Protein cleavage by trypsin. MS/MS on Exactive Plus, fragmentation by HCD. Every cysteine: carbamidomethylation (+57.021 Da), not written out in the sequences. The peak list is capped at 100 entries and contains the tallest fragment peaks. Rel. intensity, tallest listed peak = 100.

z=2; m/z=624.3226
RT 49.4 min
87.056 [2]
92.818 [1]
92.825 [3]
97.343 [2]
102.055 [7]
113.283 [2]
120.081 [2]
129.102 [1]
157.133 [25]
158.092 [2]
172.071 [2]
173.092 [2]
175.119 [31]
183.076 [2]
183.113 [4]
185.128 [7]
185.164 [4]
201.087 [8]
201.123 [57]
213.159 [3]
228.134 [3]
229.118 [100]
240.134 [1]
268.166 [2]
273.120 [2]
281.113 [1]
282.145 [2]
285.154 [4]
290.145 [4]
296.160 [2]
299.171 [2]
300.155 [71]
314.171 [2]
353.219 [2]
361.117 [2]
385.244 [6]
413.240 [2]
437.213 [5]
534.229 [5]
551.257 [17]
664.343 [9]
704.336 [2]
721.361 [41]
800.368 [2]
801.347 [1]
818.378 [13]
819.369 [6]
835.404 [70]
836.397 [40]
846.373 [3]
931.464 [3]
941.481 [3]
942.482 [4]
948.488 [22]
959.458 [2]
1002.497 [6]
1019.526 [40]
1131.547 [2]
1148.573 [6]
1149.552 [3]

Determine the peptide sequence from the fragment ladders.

Precursor: m/z 624.3226; charge: 2+; neutral mass: 1246.631 Da.

Beginning at water plus a proton (19.018), read the y ions from the C-terminus:
y1 175.119: +156.101 = R
y2 290.145: +115.026 = D
y3 437.213: +147.068 = F
y4 551.257: +114.044 = N
y5 664.343: +113.086 = L/I
y6 721.361: +57.018 = G
y7 835.404: +114.043 = N
y8 948.488: +113.084 = L/I
y9 1019.526: +71.038 = A
y10 1148.573: +129.047 = E
Last y -> MH+ (whole peptide): 99.06 = V

b ions: N-terminus first, starting mass one proton (1.007):
b2 229.118: +228.111 = a gap consistent with D + L/I, or E + V, or M + P
b3 300.155: +71.037 = A
b4 413.240: +113.085 = L/I

VEAINGLNFDR, calculated mass 1246.631 Da, is the peptide that was matched. The steps do not tell L from I, so the letters chosen there are not shown by the ladders.

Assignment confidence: near certain
Labelled peaks: 229.12 b2; 300.16 b3; 835.40 y7; 201.12 a2; 721.36 y6; 1019.53 y9; 175.12 y1; 157.13 int(AI-CO); 948.49 y8; 551.26 y4; 818.38 y7-NH3; 664.34 y5; 201.09 int(EA); 102.06 immonium E; 185.13 int(AI); 385.24 a4; 1148.57 y10; 1002.50 y9-NH3; 437.21 y3; 534.23 y4-NH3; 290.15 y2; 285.15 int(ING); 931.46 y8-NH3; 228.13 int(IN); 120.08 immonium F; 173.09 int(EA-CO); 704.34 y6-NH3; 183.08 int(EA-H2O); 314.17 int(EAI); 299.17 int(AIN); 1131.55 y10-NH3; 273.12 y2-NH3; 296.16 int(EAI-H2O); 413.24 b4; 87.06 immonium N; 158.09 y1-NH3; 172.07 int(NG); 282.15 b3-H2O